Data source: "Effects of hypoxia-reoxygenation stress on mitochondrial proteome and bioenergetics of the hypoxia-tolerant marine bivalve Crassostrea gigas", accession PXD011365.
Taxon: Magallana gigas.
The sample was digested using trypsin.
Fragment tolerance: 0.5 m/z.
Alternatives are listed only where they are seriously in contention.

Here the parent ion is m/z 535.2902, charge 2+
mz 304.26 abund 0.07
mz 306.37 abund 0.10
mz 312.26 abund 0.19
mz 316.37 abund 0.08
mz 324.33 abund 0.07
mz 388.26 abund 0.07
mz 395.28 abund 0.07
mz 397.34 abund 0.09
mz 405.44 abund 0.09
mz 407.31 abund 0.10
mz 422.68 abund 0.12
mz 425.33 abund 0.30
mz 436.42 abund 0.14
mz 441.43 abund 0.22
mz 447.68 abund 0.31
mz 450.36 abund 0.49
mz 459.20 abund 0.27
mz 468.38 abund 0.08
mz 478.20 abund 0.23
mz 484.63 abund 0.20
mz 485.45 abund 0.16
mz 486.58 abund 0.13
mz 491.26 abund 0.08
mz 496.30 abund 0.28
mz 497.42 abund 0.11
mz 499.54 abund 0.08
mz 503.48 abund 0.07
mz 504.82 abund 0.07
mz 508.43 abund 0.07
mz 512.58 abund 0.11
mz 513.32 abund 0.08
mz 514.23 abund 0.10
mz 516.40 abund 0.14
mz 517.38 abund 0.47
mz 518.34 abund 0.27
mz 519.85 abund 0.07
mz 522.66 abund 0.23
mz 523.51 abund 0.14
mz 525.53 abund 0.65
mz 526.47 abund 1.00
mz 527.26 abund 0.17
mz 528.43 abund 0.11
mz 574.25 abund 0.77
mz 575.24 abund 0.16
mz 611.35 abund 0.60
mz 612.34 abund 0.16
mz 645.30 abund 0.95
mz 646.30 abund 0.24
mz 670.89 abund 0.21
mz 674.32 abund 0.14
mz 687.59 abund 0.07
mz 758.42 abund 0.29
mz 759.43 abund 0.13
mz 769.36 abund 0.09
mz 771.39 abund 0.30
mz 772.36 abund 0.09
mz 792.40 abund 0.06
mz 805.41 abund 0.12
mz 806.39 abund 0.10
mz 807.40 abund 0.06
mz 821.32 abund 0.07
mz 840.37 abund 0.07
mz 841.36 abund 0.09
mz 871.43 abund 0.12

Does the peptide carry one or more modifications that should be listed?
No, none to report.

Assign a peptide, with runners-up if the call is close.
TPLLAGNNNR
Estimated confidence: very strong, 99%
Other candidates: none

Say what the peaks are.
  517.38 y4
  574.25 y5
  645.30 y6
  758.42 y7
  871.43 y8
  436.42 y8 2+
  312.26 b3
  425.33 b4
  496.30 b5
  407.31 b4-H2O
  397.34 a4
  468.38 a5
  526.47 precursor-H2O 2+
  497.42 b5 iso1
  575.24 y5 iso1
  646.30 y6 iso1
  759.43 y7 iso1